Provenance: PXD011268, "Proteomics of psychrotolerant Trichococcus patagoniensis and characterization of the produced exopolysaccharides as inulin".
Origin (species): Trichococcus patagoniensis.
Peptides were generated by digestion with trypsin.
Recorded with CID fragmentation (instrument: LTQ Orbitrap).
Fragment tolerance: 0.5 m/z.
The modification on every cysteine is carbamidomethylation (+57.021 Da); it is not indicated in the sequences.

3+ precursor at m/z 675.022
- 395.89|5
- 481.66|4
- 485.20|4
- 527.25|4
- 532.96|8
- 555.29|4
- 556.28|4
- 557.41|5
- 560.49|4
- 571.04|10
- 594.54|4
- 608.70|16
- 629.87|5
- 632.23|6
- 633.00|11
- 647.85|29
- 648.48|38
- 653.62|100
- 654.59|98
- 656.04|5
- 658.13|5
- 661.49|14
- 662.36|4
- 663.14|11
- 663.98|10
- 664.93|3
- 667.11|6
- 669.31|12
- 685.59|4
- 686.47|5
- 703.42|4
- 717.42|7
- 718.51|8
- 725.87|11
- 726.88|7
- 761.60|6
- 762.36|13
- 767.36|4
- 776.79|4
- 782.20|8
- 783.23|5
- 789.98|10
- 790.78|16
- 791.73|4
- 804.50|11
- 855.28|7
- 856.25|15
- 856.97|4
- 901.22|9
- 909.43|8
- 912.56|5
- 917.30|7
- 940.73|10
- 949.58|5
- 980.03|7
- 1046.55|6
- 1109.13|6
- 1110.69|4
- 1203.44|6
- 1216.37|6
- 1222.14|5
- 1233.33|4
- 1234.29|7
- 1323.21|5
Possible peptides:
- EALMKESAIIM(ox)HPAPVNR 98%
PTMs: oxidation on M11 | Formula: C87H147N25O26S2 | Theoretical neutral mass: 2022.0391 Da | Backbone bonds with an ion: 4 of 17 | Source protein: Aspartate carbamoyltransferase (pyrB, A0A2T5IL26) | Protein's organism: Trichococcus patagoniensis | Order taken from the database: E1-M4, K5-E6, S7-H12, P13-A14, P15-R18
Assigned peaks: 485.20 [y(4)] | 653.62 [y(6)] | 661.49 [y(12)++] | 789.98 [y(14)++] | 555.29 [b(5)-H2O] | 669.31 [precursor-H2O+++]